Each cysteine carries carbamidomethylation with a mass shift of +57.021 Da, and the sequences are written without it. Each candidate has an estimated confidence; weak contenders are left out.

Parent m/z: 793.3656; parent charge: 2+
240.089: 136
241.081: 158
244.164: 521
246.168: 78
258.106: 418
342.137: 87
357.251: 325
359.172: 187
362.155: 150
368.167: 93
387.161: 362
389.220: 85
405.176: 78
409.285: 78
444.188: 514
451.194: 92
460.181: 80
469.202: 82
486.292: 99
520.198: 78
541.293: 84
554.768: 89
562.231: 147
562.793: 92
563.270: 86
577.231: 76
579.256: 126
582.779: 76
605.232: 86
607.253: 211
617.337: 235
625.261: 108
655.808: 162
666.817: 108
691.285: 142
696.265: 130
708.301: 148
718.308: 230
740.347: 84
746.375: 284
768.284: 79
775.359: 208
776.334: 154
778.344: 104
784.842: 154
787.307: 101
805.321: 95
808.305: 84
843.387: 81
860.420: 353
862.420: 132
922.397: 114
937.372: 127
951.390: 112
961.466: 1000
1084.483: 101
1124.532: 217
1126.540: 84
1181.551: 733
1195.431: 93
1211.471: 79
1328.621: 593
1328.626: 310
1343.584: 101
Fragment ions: y2+ at 244.164, y3+ at 357.251, y4+ at 486.292, y5+ at 617.337, y6+ at 746.375, y7+ at 860.420, y8+ at 961.466, y9+ at 1124.532, y10+ at 1181.551, y11+ at 1328.621, b2+ at 258.106, b3+ at 405.176, b5+ at 625.261, y7-NH3+ at 843.387, y11-H2O++ at 655.808, b2-NH3+ at 241.081, b3-H2O+ at 387.161, b4-H2O+ at 444.188, b5-H2O+ at 607.253, b6-H2O+ at 708.301, b8-H2O+ at 951.390, b10-H2O+ at 1211.471, parent-NH3++ at 784.842
Rank 1: EQFGYTNEMQ(+0.98)IPK (prob. 99%)
Modified residues: deamidation on Q10
Cleavages seen: 10 of 12
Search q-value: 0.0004
Protein: Large ribosomal subunit protein uL5 (rplE, B8H4E6)
Location: 24-36
Order not fixed by the main ion series: E1-Q2, P12-K13

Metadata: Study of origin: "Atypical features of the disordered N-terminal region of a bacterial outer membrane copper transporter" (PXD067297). Sample species: Caulobacter vibrioides NA1000. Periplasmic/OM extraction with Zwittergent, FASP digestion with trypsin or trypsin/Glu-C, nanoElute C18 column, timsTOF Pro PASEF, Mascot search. Experimental condition: strain: NA1000; medium: PYE. The protein sample was treated with trypsin for digestion. What were the spectra measured on? timsTOF Pro.